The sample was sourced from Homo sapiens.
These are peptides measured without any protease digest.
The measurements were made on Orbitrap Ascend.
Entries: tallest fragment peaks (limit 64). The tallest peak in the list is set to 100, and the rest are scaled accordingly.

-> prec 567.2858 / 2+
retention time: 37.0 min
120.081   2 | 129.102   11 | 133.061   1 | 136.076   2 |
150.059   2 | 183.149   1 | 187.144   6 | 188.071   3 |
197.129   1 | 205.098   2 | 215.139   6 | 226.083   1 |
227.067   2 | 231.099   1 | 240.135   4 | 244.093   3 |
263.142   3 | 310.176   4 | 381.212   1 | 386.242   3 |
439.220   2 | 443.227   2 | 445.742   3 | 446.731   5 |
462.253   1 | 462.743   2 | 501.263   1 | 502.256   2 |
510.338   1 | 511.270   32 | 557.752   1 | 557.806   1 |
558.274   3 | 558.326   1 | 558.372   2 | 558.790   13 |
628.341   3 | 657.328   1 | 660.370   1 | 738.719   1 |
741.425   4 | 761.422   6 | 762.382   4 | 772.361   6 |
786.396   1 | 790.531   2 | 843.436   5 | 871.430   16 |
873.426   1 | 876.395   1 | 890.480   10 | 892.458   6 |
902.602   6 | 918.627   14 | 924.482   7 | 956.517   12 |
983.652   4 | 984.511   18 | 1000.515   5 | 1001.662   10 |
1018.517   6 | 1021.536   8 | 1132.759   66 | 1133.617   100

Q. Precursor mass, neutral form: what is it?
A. 1132.557 Da, from (m/z − 1.00728) × 2.

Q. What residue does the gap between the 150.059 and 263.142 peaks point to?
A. Taking the difference yields 113.083, in agreement with leucine or isoleucine (L/I), residue mass 113.084.

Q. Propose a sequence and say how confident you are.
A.
#1 DQKERDVIM 99%

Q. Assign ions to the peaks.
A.
* 984.51 = b8
* 871.43 = b7
* 956.52 = a8
* 890.48 = y7
* 772.36 = b6
* 843.44 = a7
* 1000.52 = y8-18
* 762.38 = y6
* 244.09 = b2
* 263.14 = y2
* 558.27 = precursor-18^2
* 445.74 = y7^2
* 150.06 = y1
* 227.07 = b2-17
* 657.33 = b5
* 501.26 = y8-17^2
* 226.08 = b2-18

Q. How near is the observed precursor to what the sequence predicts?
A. Error in ppm: +2.1 (calculated m/z 567.2846).

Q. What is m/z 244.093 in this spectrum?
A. That's b2 at m/z 244.093, in other words the first 2 residues (DQ), charge 1+.

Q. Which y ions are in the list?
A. y1, y2, y6 and y7.